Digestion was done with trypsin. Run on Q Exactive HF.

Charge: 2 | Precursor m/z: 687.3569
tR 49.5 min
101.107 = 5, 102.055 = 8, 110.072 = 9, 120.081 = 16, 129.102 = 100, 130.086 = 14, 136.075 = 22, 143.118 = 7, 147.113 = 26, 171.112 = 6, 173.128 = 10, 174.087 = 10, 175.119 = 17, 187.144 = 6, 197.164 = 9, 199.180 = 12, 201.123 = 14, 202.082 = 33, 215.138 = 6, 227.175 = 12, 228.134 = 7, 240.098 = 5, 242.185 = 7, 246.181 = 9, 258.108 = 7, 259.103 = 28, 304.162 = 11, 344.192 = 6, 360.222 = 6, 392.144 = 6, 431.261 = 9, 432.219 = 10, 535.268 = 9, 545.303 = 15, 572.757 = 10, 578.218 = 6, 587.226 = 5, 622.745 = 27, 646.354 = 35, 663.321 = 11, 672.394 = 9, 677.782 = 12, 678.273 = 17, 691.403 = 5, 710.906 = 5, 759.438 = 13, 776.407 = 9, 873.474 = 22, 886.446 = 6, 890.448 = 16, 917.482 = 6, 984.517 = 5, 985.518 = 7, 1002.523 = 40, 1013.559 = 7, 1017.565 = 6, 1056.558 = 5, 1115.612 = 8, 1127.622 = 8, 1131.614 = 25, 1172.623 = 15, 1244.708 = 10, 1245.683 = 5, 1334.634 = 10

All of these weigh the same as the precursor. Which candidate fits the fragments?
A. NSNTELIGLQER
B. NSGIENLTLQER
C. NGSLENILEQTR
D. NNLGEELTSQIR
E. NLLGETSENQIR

B, which is NSGIENLTLQER.

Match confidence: 99%
Peak labels:
ion	m/z
y8	1002.523
y5	646.354
b2	202.082
b3	259.103
y7	873.474
y1	175.119
y4	545.303
y10	1172.623
y6	759.438
y2	304.162
y3	432.219
a2	174.087
y9	1115.612
E immonium	102.055
y8-18	984.517
Another precursor seems to contribute: KIGGPTQFLANVK/2 at m/z 686.90, with y1 147.113, b2 242.185, y2 246.181, y3 360.222, y4 431.261, y9 1017.565, b11 1127.622, y11 1131.614